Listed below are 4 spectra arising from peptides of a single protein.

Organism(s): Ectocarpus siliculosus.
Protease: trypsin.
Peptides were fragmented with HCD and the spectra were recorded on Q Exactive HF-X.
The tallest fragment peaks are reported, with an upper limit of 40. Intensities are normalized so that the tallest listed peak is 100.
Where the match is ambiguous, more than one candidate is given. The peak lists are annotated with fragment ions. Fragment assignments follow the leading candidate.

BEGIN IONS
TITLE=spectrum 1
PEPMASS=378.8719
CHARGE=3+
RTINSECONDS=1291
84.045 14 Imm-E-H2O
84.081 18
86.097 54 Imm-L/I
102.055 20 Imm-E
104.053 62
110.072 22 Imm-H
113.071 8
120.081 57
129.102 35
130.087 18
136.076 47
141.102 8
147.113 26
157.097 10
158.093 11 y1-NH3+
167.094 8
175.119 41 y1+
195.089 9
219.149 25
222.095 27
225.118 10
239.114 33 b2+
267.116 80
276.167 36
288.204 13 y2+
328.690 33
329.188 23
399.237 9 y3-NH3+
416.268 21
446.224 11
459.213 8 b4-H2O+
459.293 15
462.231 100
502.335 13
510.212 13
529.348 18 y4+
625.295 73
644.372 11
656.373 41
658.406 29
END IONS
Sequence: THTHELQIR 99%

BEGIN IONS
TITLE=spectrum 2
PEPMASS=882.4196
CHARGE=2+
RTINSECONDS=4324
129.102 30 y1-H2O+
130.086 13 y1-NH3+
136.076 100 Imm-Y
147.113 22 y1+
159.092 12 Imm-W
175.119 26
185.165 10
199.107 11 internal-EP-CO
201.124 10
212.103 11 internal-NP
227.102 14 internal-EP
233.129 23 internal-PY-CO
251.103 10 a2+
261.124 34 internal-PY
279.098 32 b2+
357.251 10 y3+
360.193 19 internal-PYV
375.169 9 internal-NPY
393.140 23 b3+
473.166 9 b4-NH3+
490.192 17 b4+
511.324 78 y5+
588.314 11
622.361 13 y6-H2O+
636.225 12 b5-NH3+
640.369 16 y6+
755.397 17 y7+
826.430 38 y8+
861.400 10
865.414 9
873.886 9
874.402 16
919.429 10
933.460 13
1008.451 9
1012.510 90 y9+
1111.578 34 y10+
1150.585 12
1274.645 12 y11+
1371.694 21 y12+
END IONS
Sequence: YDNPYVWADEPGPLK 99%

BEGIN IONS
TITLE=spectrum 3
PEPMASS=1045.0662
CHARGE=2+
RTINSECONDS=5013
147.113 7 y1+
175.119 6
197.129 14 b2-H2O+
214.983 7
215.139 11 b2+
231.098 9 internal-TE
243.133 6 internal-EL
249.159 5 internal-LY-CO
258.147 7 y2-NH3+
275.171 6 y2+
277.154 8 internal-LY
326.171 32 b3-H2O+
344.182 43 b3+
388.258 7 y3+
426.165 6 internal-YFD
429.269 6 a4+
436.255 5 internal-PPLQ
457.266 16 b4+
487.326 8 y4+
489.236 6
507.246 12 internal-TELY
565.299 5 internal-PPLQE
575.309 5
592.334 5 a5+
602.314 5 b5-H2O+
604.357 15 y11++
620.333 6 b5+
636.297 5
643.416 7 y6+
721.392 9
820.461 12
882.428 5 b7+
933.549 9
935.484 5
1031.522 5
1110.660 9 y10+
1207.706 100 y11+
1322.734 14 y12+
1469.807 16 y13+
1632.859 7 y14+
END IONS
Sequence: ITELYFDPPLQEGVVIQK 99%

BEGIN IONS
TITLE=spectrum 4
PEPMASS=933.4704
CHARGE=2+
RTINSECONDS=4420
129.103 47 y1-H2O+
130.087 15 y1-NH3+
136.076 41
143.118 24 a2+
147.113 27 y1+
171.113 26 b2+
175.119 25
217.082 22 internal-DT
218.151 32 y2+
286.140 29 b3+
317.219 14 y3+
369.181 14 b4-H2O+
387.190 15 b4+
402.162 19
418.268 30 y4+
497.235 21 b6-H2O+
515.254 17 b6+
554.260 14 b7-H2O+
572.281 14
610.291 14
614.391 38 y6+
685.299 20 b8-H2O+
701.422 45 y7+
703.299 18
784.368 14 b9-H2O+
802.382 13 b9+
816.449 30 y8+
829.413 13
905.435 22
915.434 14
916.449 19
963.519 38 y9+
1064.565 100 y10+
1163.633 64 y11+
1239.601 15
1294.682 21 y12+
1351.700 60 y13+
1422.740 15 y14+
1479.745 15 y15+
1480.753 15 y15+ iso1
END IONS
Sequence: GLDTGAGMVTFDSPVTVAK 99%

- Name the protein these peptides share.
  Peptidase S1 and S6, chymotrypsin/Hap (Esi_0158_0056, D8LG95).

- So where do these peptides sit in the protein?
  ITELYFDPPLQEGVVIQK (140-157), YDNPYVWADEPGPLK (173-187), THTHELQIR (339-347), GLDTGAGMVTFDSPVTVAK (404-422).

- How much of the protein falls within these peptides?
  Of 919 residues, they cover 61 (7%).